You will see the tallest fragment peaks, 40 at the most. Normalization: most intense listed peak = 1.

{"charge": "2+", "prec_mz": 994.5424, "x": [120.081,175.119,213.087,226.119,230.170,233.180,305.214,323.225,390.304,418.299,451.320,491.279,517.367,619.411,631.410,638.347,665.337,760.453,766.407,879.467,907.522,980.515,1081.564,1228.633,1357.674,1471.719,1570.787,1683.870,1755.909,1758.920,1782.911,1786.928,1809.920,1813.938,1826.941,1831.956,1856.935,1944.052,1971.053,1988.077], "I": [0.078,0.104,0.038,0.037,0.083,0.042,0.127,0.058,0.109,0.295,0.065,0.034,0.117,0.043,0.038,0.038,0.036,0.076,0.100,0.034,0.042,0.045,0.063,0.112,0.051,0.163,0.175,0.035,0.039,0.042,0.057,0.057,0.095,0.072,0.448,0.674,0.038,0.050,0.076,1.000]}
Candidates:
1) [TMTpro]-LVNEFTTTLTNFQR - 99%
Chemical formula: C83[13C]7H143N21[15N]2O27 | Theoretical neutral mass: 1987.0699 Da | Precursor error: +0.2 ppm | Explained intensity: 55% | Protein match: Syntaxin-7 (STX7, A0A9F5IMU6) | Organism: Python bivittatus | Measured neutral mass: 1987.070 Da | Order not shown by the fragments: T8-L9, T10-Q13
Marked peaks: 1988.077 = precursor; 418.299 = b(1); 1570.787 = y(13); 1471.719 = y(12); 305.214 = cleaved tag; 517.367 = b(2); 1228.633 = y(10); 390.304 = a(1); 175.119 = y(1); 120.081 = imm. F; 760.453 = b(4); 1081.564 = y(9); 1357.674 = y(11); 980.515 = y(8); 907.522 = b(5); 631.410 = b(3); 665.337 = y(5); 879.467 = y(7)

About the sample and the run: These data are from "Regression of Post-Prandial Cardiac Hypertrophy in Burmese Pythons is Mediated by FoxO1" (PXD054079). Source organism: Python bivittatus. Experimental condition: material: heart ventricle tissue; mixed: pooled feeding timepoints (TMT multiplex). For digestion, trypsin was used. Instrument for these spectra: Q Exactive HF-X. The software merged each recognised isotope cluster into one peak at charge 1.